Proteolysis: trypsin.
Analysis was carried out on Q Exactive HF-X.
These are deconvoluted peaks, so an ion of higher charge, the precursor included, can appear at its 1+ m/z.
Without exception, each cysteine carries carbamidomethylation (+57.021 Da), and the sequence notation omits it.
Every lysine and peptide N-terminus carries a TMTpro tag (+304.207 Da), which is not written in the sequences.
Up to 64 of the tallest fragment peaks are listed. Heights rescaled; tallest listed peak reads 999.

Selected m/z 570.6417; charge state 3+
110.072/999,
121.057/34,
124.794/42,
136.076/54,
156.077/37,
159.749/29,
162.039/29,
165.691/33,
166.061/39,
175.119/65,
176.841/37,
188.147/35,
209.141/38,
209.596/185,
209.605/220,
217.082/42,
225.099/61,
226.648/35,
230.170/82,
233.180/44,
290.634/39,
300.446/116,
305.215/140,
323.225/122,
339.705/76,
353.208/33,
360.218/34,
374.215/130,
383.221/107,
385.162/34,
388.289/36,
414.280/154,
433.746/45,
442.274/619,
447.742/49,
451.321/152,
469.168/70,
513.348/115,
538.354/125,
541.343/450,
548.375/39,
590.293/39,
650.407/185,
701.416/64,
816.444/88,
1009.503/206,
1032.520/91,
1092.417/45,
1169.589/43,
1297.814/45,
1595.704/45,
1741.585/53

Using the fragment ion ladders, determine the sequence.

Precursor m/z 570.6417 at 3+ works out to 1708.903 Da neutral mass.

For the y series, read from the C-terminus and start from water plus a proton (19.018):
y1 451.321: +432.303 = K(+304.21)
y2 538.354: +87.033 = S
y3 701.416: +163.062 = Y
y4 816.444: +115.028 = D
y6 1032.520: +216.076 = maybe D + T, or E + S; order not shown
Mass difference, last y ion to MH+: 677.39 = a gap of unknown composition

b fragments, read from the N-terminus, starting with one proton (1.007):
b1 442.274: +441.267 = H with the terminal +304.21
b2 541.343: +99.069 = V
b? 1009.503: +468.160 = a gap of unknown composition
MH+ less water exceeds the last b ion by 682.40, corresponding to a gap of unknown composition

Across the two ladders, b 541.343 to the complement of y 1032.520: 137.05 = H

That gives HVH[216.076 Da]DYSK; these steps do not settle the rest.

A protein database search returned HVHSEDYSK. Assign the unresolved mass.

Gap 216.076 -> SE (216.075)
Total: 1708.903 Da calculated, 1708.903 Da from the precursor.

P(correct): 0.99
Fragment annotation:
imm(H)	110.07
imm(Y)	136.08
int SE	217.08
int HS	225.10
intact tag	305.22
b3++	339.71
b4-H2O++	374.22
b4++	383.22
a1+	414.28
b1+	442.27
b5++	447.74
y1+	451.32
int HSED	469.17
a2+	513.35
y2+	538.35
b2+	541.34
a3+	650.41
y3+	701.42
y4+	816.44
b6+	1009.50
y6+	1032.52